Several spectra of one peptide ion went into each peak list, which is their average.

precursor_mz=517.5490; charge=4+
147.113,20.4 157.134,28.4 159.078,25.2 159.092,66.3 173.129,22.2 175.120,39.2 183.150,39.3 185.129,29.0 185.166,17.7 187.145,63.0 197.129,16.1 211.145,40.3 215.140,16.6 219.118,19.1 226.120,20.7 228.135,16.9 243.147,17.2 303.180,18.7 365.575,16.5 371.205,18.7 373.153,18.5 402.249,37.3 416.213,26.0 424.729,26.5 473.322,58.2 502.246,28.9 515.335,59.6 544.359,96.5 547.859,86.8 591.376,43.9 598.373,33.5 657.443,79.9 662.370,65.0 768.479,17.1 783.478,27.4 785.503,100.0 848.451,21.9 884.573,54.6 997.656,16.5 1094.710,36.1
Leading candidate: MNKQPSSLSPLVQLAGIRK, probability 0.99
Modified residues: none | Formula: C90H159N27O26S | Theoretical neutral mass: 2066.1670 Da | Explained intensity: 60% | Bonds covered: 10 of 18 | Order taken from the database: M1-Q4, P5-L8, G16-R18
Fragment assignments: y1 +K = 147.113 | y4 +GIR = 473.322 | y5 +A = 544.359 | y6 +L = 657.443 | y7 +Q = 785.503 | y8 +V = 884.573 | y9 +L = 997.656 | y10 +P = 1094.710 | y10^2 = 547.859 | y10^3 = 365.575 | y11^2 +S = 591.376 | y15^2 = 783.478 | b4 = 502.246 | y7-17 = 768.479 | int LA-28 = 157.134 | int PL-28 = 183.150 | int LA = 185.129 | int PL = 211.145 | int QP = 226.120 | int VQ = 228.135 | int NK = 243.147 | int NKQ = 371.205

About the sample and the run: Species sampled: Escherichia coli. Peptides were fragmented with HCD.